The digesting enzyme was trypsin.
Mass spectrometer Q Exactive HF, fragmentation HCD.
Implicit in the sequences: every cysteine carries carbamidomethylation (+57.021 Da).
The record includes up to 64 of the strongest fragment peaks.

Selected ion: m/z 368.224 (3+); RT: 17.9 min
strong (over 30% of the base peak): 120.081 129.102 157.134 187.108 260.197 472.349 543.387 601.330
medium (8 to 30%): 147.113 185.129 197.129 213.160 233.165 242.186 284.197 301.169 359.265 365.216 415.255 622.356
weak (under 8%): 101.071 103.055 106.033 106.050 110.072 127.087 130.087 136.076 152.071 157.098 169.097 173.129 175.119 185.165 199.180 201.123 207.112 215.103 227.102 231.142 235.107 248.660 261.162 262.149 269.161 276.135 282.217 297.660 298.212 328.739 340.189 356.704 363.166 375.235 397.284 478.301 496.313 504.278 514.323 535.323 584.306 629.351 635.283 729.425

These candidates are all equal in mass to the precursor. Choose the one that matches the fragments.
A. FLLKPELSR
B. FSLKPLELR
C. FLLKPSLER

Answer: A
Matches (b and y ions) = 10 for A, 3 for B and 8 for C.

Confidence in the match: high
Fragment ions: 120.081 [imm. F], 601.330 [y5], 233.165 [a2], 301.169 [y5(2+)], 365.216 [y6(2+)], 375.235 [y3], 175.119 [y1], 729.425 [y6], 504.278 [y4], 340.189 [PEL internal], 478.301 [y8(2+)], 261.162 [b2], 356.704 [y6-NH3(2+)], 584.306 [y5-NH3], 262.149 [y2]